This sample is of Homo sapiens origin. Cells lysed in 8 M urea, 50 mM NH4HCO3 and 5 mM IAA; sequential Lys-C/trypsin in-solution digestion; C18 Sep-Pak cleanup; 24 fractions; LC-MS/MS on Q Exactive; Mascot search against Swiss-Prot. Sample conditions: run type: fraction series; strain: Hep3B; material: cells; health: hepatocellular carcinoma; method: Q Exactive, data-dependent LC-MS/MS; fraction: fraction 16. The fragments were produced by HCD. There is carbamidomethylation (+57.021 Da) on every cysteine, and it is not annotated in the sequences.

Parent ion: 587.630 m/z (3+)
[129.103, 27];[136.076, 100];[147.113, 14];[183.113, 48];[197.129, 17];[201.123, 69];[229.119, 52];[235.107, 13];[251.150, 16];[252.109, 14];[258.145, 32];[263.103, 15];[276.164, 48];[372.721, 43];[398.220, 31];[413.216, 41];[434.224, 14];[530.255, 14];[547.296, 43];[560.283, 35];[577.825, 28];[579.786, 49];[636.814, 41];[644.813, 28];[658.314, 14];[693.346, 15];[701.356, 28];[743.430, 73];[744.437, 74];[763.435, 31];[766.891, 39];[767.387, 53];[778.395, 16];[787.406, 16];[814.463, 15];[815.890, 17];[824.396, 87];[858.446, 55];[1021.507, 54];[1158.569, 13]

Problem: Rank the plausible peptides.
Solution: LDFINHYANLFHEK
Confidence: 99%
Alternatives: none

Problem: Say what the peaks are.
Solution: 147.113 [y1+], 413.216 [y3+], 560.283 [y4+], 787.406 [y6+], 858.446 [y7+], 1021.507 [y8+], 1158.569 [y9+], 579.786 [y9++], 636.814 [y10++], 693.346 [y11++], 766.891 [y12++], 824.396 [y13++], 229.119 [b2+], 129.103 [y1-H2O+], 258.145 [y2-H2O+], 815.890 [y13-NH3++], 201.123 [a2+], 235.107 [int(YA)], 252.109 [int(NH)], 263.103 [int(DF)], 398.220 [int(LFH)], 136.076 [imm. Y], 767.387 [y12++ isotope]

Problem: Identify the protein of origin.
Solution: Cytoplasmic dynein 1 heavy chain 1 (DYNC1H1, Q14204), residues 3177 to 3190.

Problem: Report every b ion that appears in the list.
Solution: b2.

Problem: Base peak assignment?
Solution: m/z 136.076 is imm. Y: the immonium ion of tyrosine.